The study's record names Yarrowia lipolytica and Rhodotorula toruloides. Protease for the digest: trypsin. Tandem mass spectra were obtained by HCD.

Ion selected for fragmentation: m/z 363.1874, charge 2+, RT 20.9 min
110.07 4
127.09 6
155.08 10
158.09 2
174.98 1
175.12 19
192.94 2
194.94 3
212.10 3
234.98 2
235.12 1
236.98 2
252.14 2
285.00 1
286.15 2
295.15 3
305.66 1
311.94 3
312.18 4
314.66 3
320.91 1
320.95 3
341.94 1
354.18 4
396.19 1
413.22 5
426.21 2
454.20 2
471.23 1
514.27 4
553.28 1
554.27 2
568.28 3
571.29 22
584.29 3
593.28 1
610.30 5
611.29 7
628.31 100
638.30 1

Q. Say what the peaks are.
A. y1+ 175.12; y2+ 312.18; y3+ 413.22; y4+ 514.27; y5+ 571.29; y5++ 286.15; y6+ 628.31; y6++ 314.66; b2+ 155.08; b3+ 212.10; y1-NH3+ 158.09; y2-NH3+ 295.15; y5-H2O+ 553.28; y5-NH3+ 554.27; y6-H2O+ 610.30; y6-NH3+ 611.29; y6-H2O++ 305.66; a2+ 127.09; precursor-H2O++ 354.18; imm. H 110.07

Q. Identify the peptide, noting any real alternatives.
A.
  PGGTTHR (confidence 99%)